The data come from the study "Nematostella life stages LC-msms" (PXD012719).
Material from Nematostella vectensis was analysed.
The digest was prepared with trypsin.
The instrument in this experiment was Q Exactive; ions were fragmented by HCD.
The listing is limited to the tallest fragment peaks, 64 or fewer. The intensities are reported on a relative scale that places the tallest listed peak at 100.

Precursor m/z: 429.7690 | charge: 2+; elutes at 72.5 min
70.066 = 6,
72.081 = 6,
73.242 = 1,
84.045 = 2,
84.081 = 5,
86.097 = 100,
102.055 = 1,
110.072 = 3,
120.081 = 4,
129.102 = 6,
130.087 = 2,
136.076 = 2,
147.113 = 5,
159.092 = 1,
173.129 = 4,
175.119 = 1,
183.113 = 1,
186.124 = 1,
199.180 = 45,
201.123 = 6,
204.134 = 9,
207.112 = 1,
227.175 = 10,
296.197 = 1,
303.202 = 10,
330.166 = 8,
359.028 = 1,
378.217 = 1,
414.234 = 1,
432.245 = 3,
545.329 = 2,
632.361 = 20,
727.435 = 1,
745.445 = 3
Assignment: LLSLEVGK
How sure: 0.99
Next best: -
Modifications: none
Elemental formula: C39H71N9O12
Theoretical neutral mass: 857.5222 Da
Precursor error: +1.4 ppm
Matched intensity: 92%
Cleavages seen: 7 of 7
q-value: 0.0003
Protein match: aldehyde dehydrogenase (NAD(+)) (NEMVEDRAFT_v1g175287, A7SXC6)
Peak identities:
86.097 immonium L/I
199.180 a2+
632.361 y6+
303.202 y3+
227.175 b2+
204.134 y2+
330.166 SLE internal
201.123 LS internal
72.081 immonium V
129.102 y1-H2O+
84.081 immonium K-NH3
147.113 y1+
173.129 LS-CO internal
432.245 y4+
745.445 y7+
130.087 y1-NH3+
545.329 y5+
84.045 immonium E-H2O
186.124 y2-H2O+
102.055 immonium E
414.234 y4-H2O+
296.197 b3-H2O+
727.435 y7-H2O+
183.113 LS-H2O internal